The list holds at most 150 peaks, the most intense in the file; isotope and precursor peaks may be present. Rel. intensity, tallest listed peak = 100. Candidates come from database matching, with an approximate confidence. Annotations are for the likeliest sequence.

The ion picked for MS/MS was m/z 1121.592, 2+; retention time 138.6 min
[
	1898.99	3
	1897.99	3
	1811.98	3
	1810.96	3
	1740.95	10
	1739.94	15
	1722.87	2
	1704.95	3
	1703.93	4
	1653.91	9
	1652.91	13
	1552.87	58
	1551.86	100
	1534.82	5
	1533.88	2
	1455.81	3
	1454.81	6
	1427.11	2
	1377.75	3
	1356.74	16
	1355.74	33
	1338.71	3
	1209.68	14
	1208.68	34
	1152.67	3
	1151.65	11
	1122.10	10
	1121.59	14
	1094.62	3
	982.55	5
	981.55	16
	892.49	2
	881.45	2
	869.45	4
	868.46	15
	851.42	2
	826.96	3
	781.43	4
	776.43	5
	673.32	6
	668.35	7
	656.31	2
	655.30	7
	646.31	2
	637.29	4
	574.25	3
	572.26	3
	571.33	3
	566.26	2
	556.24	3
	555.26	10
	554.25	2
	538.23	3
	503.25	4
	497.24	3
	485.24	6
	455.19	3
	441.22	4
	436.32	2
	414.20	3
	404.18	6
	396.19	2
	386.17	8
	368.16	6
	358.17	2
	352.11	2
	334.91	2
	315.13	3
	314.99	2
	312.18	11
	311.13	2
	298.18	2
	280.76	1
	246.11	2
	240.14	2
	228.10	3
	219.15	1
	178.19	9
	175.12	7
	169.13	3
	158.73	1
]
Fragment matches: 175.12: y1 +R | 312.18: y2 +H | 441.22: y3 +E | 555.26: y4 +N | 668.35: y5 +I | 781.43: y6 +L | 868.46: y7 +S | 981.55: y8 +L | 1094.62: y9 +I | 1151.65: y10 +G | 1208.68: y11 +G | 1355.74: y12 +F | 1454.81: y13 +V | 1551.86: y14 +P | 776.43: y14^2 | 1652.91: y15 +T | 826.96: y15^2 | 1739.94: y16 +S | 1897.99: y18 +SA | 503.25: b6 | 538.23: y4-NH3 | 1338.71: y12-NH3 | 1534.82: y14-NH3 | 414.20: b5-H2O | 485.24: b6-H2O | 572.26: b7-H2O | 673.32: b8-H2O | 1121.59: parent^2 | 228.10: internal-SGT-H2O | 246.11: internal-SGT | 298.18: internal-TPV | 571.33: internal-PVFGGI | 982.55: y8 M+1 | 1122.10: parent^2 M+1 | 1209.68: y11 M+1 | 1356.74: y12 M+1 | 1455.81: y13 M+1 | 1552.87: y14 M+1 | 1653.91: y15 M+1 | 1740.95: y16 M+1 | 1898.99: y18 M+1
Possible peptides:
#1 VSGTSASTPVFGGILSLINEHR	99%
Modifications: none
Protein match: Tripeptidyl-peptidase 1 (TPP1, O14773)
Organism: Homo sapiens

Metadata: The sample comes from Homo sapiens. Experimental condition: material: retinal pigment epithelium, organelle-enriched fraction; clinical group: early AMD (Minnesota Grading System stage 2). Digestion: trypsin. The instrument used was Orbitrap Fusion Lumos.